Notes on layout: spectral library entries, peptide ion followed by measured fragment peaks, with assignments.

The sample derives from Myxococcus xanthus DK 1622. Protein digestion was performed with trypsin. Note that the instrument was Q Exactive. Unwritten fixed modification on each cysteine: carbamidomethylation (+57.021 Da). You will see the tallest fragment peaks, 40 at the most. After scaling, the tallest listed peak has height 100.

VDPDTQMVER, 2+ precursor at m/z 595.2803
84.082=10
86.097=72
102.055=10 <E immonium>
110.072=6
120.081=22
127.050=7
129.103=19
130.050=7
134.045=7
147.077=7
147.113=7
155.045=6
169.097=22
172.071=13
175.119=41 <y1>
185.092=28 <internal DP-CO>
187.108=31 <a2>
199.181=52
201.087=10
213.087=51 <internal DP>
215.103=30 <b2>
227.175=26
244.093=9
249.072=7
304.161=13 <y2>
314.135=12 <internal PDT>
357.066=7
403.229=16 <y3>
460.252=7
479.227=40 <y8-H2O++>
479.723=8 <y8-NH3++>
488.232=100 <y8++>
534.271=29 <y4>
650.323=7
662.331=22 <y5>
763.373=85 <y6>
878.404=51 <y7>
892.398=16
963.437=46
975.459=53 <y8>
Posterior probability: 99%

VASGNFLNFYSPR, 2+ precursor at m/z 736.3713
104.053=12
120.081=27 <F immonium>
129.103=14
136.076=21 <Y immonium>
143.118=65 <a2>
157.134=50
159.076=14 <internal AS>
171.113=69 <b2>
175.119=22 <y1>
185.129=37
255.146=14 <y2-NH3>
258.145=25 <b3>
259.104=25 <internal SGN>
272.172=41 <y2>
275.172=17
300.156=67
318.112=20
359.204=59 <y3>
371.193=37
388.255=16
389.148=21
412.182=25 <b5-NH3>
426.235=17
459.294=18
474.235=14
485.236=17
502.232=17
522.268=44 <y4>
530.331=12
669.334=44 <y5>
757.457=29
783.378=100 <y6>
872.483=62
896.462=91 <y7>
971.552=53
1043.532=44 <y8>
1102.592=21
1157.577=17 <y9>
1214.598=24 <y10>
1301.629=47 <y11>
Posterior probability: 99%

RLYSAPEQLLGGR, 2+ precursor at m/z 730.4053
101.071=15 <Q immonium>
110.072=36
112.087=18 <R-NH3 immonium>
115.087=17
120.081=100
129.103=42
136.076=22 <Y immonium>
143.118=18
147.113=23
157.108=24 <y1-H2O>
158.092=12 <y1-NH3>
159.076=12
171.113=14
175.119=33 <y1>
219.149=78
226.119=28
244.094=17
247.145=15
294.182=17
298.141=27 <internal APE>
354.177=23
369.177=30
523.252=12
570.325=12
611.287=19
666.311=11
721.891=86 <prec-NH3++>
817.424=16 <b7>
827.361=14
847.421=12
869.481=14 <y8>
898.398=21
945.478=15 <b8>
969.443=14
970.434=13
1058.564=15 <b9>
1097.495=13
1190.611=12 <y11>
1212.524=36
1303.687=20 <y12>
Posterior probability: 99%

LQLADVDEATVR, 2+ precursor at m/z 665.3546
97.227=2
101.072=4 <Q immonium>
120.081=15
129.066=2
129.103=2
130.065=4
131.118=48
157.134=4 <internal LA-CO>
158.092=2 <y1-NH3>
175.119=20 <y1>
185.129=5 <internal LA>
197.129=7
208.097=8
214.155=10 <a2>
219.113=2
225.123=29 <b2-NH3>
242.150=100 <b2>
274.187=2 <y2>
313.187=2 <internal QLA>
355.233=15 <b3>
400.161=2
411.189=4
446.270=8 <y4>
541.345=4
575.315=21 <y5>
577.752=2
590.303=4
599.805=6 <y11-H2O++>
647.828=4
690.341=21 <y6>
739.443=2
782.392=2
789.410=22 <y7>
867.484=6
868.495=7
904.436=36 <y8>
975.473=54 <y9>
1057.440=2
1088.557=83 <y10>
1199.575=5
Posterior probability: 99%

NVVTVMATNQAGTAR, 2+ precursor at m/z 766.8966
141.103=8
169.097=11
173.129=7 <internal VT-CO>
175.119=18 <y1>
186.124=90 <a2>
187.108=15
201.124=14 <internal VT>
214.119=100 <b2>
215.103=19
282.181=15
286.139=10
313.187=39 <b3>
355.161=19
359.204=16
396.224=41 <b4-H2O>
404.225=13 <y4>
414.235=16 <b4>
475.263=11 <y5>
495.295=19 <b5-H2O>
533.307=7
603.323=8 <y6>
714.393=10
717.366=16 <y7>
763.358=7
803.418=6
818.412=34 <y8>
862.426=17
889.447=47 <y9>
904.468=13
961.500=10
962.500=15
975.512=16
1020.488=79 <y10>
1062.542=31
1074.585=8
1075.579=13
1119.557=25 <y11>
1146.610=7
1220.603=56 <y12>
1319.676=25 <y13>
Posterior probability: 99%

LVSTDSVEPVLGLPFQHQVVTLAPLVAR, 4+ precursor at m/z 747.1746
213.160=30 <b2>
288.083=31
312.155=24
312.182=15
373.187=15 <internal PFQ>
383.193=14
411.247=22
484.204=25
524.331=32
555.361=100 <y5>
603.357=78
623.397=14
626.401=35 <y6>
638.301=18 <internal PFQHQ>
670.266=21
710.432=60
737.378=18 <internal PFQHQV>
738.380=19
739.490=18 <y7>
783.354=17
805.481=14
823.514=48
831.408=29 <b8>
836.437=15
838.486=88 <y15++>
840.530=53 <y8>
894.558=42
895.547=26
923.538=34 <y17++>
939.596=30 <y9>
980.081=23 <y18++>
1009.580=81
1027.531=14 <b10>
1038.668=20 <y10>
1078.140=20 <y20++>
1108.645=17
1166.728=17 <y11>
1197.638=14 <b12>
1205.704=17
1303.773=17 <y12>
Posterior probability: 99%